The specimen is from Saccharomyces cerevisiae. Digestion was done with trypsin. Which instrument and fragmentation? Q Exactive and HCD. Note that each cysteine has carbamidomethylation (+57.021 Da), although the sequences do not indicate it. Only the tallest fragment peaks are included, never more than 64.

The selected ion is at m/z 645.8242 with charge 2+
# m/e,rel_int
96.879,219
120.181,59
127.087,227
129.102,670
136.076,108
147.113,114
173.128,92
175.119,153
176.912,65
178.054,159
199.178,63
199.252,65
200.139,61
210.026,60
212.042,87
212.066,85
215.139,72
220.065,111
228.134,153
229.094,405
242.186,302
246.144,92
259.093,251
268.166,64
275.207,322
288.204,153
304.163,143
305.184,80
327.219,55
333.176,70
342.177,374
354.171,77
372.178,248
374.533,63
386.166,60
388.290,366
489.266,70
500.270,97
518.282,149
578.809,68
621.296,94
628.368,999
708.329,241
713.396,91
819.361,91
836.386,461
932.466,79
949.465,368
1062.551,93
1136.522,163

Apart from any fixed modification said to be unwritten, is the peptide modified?
No.

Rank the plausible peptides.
{"NNLLQSNSSASR": "99%"}

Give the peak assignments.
[(175.119, "y1"), (212.066, "b2-NH3"), (229.094, "b2"), (342.177, "b3"), (621.296, "y6"), (708.329, "y7"), (819.361, "y8-NH3"), (836.386, "y8"), (949.465, "y9"), (1062.551, "y10")]

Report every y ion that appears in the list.
y1, y6, y7, y8, y9 and y10.

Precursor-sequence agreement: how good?
The calculated value is m/z 645.8235, and the resulting error is +1.1 ppm.

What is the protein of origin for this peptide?
Transcription initiation factor TFIID subunit 1 (TAF1, P46677), residues 281 to 292.